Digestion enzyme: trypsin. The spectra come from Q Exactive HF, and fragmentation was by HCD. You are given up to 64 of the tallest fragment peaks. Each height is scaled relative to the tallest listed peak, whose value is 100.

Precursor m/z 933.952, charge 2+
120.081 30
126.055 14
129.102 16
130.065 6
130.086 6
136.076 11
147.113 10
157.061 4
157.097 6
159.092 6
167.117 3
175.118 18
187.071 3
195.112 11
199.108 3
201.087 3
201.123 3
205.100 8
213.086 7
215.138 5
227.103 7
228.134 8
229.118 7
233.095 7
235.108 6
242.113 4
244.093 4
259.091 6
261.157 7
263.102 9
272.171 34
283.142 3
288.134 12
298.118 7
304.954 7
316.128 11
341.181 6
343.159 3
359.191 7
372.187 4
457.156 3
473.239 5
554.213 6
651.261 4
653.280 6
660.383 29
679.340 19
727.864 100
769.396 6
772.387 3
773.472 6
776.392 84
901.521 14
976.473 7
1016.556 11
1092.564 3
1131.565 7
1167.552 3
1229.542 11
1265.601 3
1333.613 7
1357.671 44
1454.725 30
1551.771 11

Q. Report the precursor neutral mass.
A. (m/z − 1.00728) × 2 = 1865.889 Da.

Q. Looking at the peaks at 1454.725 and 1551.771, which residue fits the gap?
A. The step is 97.046; proline (P) has residue mass 97.053 and matches it.

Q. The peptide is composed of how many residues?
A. 16 residues.

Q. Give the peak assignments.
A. 175.118 y_1; 660.383 y_6; 773.472 y_7; 901.521 y_8; 1016.556 y_9; 1131.565 y_10; 1357.671 y_12; 679.340 y_12^2; 1454.725 y_13; 727.864 y_13^2; 1551.771 y_14; 776.392 y_14^2; 316.128 b_2; 298.118 b_2-H2O; 288.134 a_2; 167.117 internal-PP-CO; 195.112 internal-PP; 199.108 internal-PE-CO; 227.103 internal-PE; 244.093 internal-DQ; 457.156 internal-PEDD; 651.261 internal-PPPEDD; 120.081 immonium F; 159.092 immonium W

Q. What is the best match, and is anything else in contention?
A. EWPPPEDDQLPFGALR [very strong, 99%]

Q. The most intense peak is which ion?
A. The signal at m/z 727.864 is annotated y_13^2: the last 13 residues (PPEDDQLPFGALR), charge 2+.